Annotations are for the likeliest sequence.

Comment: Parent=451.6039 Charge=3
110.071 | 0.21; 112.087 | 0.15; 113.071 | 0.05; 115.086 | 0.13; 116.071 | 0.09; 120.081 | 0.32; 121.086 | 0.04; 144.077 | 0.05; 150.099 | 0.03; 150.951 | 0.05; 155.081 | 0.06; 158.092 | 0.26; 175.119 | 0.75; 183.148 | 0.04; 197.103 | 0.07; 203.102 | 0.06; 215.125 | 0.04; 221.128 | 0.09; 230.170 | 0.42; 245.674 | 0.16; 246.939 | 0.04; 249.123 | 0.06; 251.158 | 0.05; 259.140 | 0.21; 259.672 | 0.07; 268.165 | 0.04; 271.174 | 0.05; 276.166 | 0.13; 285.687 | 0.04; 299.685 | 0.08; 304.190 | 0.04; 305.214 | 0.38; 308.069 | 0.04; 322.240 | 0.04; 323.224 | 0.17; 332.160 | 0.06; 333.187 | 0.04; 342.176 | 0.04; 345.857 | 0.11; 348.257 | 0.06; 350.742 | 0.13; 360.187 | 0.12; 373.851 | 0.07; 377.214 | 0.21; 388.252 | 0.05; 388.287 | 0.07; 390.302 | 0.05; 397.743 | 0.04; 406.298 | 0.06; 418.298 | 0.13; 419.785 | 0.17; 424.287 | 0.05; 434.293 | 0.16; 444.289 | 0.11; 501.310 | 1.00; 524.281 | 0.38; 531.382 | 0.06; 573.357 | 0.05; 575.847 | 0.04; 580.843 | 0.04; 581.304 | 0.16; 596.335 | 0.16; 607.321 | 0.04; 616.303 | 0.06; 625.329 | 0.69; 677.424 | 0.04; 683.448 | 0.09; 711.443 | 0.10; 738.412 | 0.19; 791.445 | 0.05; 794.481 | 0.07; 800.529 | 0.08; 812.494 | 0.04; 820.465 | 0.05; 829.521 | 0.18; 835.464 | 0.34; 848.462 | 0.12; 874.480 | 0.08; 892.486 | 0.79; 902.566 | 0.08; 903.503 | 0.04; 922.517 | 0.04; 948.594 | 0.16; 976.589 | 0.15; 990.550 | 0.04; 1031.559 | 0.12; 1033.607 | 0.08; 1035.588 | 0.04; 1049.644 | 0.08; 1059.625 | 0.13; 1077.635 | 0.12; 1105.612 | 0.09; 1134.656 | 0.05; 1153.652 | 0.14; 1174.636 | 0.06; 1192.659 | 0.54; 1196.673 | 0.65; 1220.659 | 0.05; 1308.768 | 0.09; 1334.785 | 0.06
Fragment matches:
175.12: y1
276.17: y2
377.21: y3
524.28: y4
625.33: y5
738.41: y6
835.46: y7
892.49: y8
259.67: b2 2+
829.52: b5
976.59: b6
1077.64: b7
158.09: y1-NH3
259.14: y2-NH3
360.19: y3-NH3
607.32: y5-H2O
874.48: y8-H2O
501.31: b2-NH3
251.16: b2-NH3 2+
299.69: b3-NH3 2+
711.44: b4-NH3
812.49: b5-NH3
1059.63: b7-H2O
580.84: b8-H2O 2+
948.59: a6
1049.64: a7
155.08: GP internal
203.10: TT internal
221.13: TF-CO internal
249.12: TF internal
268.17: GPL internal
112.09: imm. R-NH3
120.08: imm. F
305.21: intact tag
121.09: imm. F M+1
Plausible peptides:
#1 [+304.2071]-RGPLTFTTR: almost certain
Elemental formula: C54[13C]7H102N16[15N]2O16
Backbone bonds with an ion: 8 of 8
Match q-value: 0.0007
Residues whose order the peaks leave open: none

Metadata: The sample was obtained from Mus musculus. Sample conditions: strain: C57BL/6J; genotype: wild type; mixed in run: ages 6, 15, 24 and 30 months. The digest was prepared with trypsin. The measurements were made on Orbitrap Fusion Lumos.